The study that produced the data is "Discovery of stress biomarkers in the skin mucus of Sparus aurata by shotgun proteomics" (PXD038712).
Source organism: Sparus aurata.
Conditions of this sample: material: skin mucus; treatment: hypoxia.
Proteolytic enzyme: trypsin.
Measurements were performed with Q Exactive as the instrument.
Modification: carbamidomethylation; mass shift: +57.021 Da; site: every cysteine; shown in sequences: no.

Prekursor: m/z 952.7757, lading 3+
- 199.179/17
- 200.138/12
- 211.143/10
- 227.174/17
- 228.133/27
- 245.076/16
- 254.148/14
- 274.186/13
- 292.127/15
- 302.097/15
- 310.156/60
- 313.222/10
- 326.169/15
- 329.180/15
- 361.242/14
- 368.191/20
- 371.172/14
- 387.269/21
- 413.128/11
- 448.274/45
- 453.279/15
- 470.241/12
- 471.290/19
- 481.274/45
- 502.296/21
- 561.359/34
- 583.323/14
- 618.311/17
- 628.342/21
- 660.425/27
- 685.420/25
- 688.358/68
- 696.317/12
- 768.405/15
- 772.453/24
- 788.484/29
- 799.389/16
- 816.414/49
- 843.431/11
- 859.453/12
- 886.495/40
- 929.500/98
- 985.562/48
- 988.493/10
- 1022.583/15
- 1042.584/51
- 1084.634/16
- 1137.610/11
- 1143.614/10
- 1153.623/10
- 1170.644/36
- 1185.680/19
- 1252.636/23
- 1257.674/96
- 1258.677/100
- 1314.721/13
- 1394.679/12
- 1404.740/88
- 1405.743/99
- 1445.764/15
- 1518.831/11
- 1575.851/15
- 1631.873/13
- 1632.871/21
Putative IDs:
1) LLEDFLQEGEDADEDDAYQVLSTLK (very likely)
Calculated mass: 2855.3236 Da | Precursor mass error: -6.4 ppm | Bonds covered: 12 of 24 | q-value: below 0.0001 | Precursor neutral mass: 2855.305 Da
Peak labels: a(2)+ at 199.18; b(2)+ at 227.17; y(3)+ at 361.24; y(4)+ at 448.27; y(5)+ at 561.36; b(5)+ at 618.31; y(6)+ at 660.43; y(7)+ at 788.48; b(7)+ at 859.45; b(8)+ at 988.49; y(9)+ at 1022.58; y(10)+ at 1137.61; y(11)+ at 1252.64